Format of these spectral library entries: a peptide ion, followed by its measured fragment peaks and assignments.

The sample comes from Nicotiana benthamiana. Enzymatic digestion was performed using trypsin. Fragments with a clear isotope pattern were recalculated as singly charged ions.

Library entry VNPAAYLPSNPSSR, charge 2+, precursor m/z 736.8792
<pre>
101.071 4.1
112.076 3.5
120.080 4.9
129.102 15.5
130.086 4.0
136.076 6.7 immonium Y
141.102 5.5 PA-28 internal
147.113 9.5
155.082 3.3
159.092 3.4
169.097 13.8 PA internal
173.128 5.4
175.119 7.4 y1
200.139 14.6
201.123 7.6
214.119 12.5 b2
228.134 9.6
240.134 17.5 PAA internal
243.097 6.0
244.093 4.3
249.160 3.7 YL-28 internal
260.197 5.6
277.155 4.9 YL internal
286.139 3.8
299.172 3.7
311.172 3.7 b3
341.218 5.6
354.177 3.4 NPAA internal
356.179 26.7
375.203 4.6
382.208 4.0 b4
390.167 3.4
403.198 11.6 PAAY internal
436.220 5.0 b5-17
446.236 4.2 y4
453.244 5.0 b5
477.234 13.5
485.240 3.5
488.285 5.5
516.281 8.5 PAAYL internal
519.245 5.7
616.307 4.8 b6
672.356 4.5
719.371 4.3
727.885 4.0
731.407 9.1
744.363 100.0 y7
798.519 4.4
802.441 20.0
857.447 25.0 y8
905.474 3.8
927.583 4.0
970.471 5.1
1003.509 12.5
1004.493 4.7
1020.510 39.9 y9
1029.566 4.9
1091.546 28.8 y10
1105.460 5.3
1159.568 5.3
1162.589 6.2 y11
1259.639 37.3 y12
1372.623 13.6
1407.762 25.9
</pre>
Assignment confidence: firm, 99%